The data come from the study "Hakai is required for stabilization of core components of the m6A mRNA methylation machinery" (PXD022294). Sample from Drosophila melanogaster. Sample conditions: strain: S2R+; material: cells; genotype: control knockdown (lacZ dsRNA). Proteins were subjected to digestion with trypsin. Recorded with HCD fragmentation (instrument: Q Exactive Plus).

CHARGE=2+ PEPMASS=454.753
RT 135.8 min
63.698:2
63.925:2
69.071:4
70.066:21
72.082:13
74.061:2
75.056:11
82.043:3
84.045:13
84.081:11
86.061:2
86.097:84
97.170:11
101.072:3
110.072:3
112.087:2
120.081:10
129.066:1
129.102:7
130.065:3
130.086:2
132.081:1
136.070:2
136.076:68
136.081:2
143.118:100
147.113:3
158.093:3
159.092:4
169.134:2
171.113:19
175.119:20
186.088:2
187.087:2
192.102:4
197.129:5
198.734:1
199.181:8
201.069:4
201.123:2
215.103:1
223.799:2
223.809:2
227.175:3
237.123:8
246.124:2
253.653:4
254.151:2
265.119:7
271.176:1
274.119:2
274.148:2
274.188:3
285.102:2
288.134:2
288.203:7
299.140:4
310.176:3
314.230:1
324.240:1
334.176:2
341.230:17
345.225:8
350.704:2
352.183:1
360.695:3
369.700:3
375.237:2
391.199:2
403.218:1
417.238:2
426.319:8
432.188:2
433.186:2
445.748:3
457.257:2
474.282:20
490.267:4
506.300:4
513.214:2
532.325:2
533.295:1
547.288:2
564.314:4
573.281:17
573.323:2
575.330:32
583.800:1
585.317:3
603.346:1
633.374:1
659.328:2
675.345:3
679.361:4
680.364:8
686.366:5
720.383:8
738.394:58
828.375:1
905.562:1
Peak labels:
175.119 y(1) +R
288.203 y(2) +L
474.282 y(3) +W
575.330 y(4) +T
738.394 y(5) +Y
369.700 y(5)^2+
171.113 b(2) +GI
334.176 b(3) +Y
158.093 y(1)-NH3
271.176 y(2)-NH3
457.257 y(3)-NH3
720.383 y(5)-H2O
360.695 y(5)-H2O^2+
417.238 y(6)-H2O^2+
143.118 a(2)
445.748 parent-H2O^2+
237.123 int(YT-CO)
265.119 int(YT)
288.134 int(TW)
74.061 immonium T
86.097 immonium L/I
112.087 immonium R-NH3
136.076 immonium Y
159.092 immonium W
Top hit: GIYTWLR 98%
Modified residues: none
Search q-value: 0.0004
Source protein: Relative of woc, isoform C (row, A0A0B4KER0)
Residues whose order the peaks leave open: G1-I2